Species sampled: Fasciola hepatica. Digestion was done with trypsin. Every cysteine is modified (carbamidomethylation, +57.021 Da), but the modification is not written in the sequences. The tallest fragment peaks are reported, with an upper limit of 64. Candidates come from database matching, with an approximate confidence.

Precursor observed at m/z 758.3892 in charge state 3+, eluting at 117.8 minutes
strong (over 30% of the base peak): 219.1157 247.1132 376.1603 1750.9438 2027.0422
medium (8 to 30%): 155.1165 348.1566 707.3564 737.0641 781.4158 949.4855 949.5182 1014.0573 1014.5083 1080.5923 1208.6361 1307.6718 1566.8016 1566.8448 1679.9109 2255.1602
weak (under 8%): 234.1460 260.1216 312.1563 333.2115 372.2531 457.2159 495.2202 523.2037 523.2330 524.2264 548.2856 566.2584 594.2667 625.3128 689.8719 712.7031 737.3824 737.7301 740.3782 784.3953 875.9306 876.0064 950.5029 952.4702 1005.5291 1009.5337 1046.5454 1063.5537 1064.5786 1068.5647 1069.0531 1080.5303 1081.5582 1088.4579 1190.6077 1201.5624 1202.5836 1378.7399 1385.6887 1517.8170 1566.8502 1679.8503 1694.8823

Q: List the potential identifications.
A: M(ox)VEFAISTAVQALDRYEVSK (prob. 99%)

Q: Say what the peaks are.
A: 2027.04 (y18), 1750.94 (y16), 219.12 (a2), 247.11 (b2), 376.16 (b3), 1566.80 (y14), 1679.91 (y15), 949.52 (y17²⁺), 1208.64 (y10), 781.42 (y6), 707.36 (b6), 1307.67 (y11), 348.16 (a3), 1063.55 (y19²⁺), 1190.61 (y10-H2O), 625.31 (y5), 594.27 (b5), 1378.74 (y12), 234.15 (y2), 312.16 (b3-CH4SO), 333.21 (y3), 1005.53 (y18-NH3²⁺), 689.87 (y12²⁺), 1009.53 (y8), 548.29 (int. LDRY)

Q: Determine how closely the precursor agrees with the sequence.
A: Against the calculated m/z of 758.3876, the error is +2.1 ppm.

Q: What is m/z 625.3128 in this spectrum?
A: The ion y5 gives the peak at m/z 625.3128; it corresponds to the last 5 residues (YEVSK), charge 1+.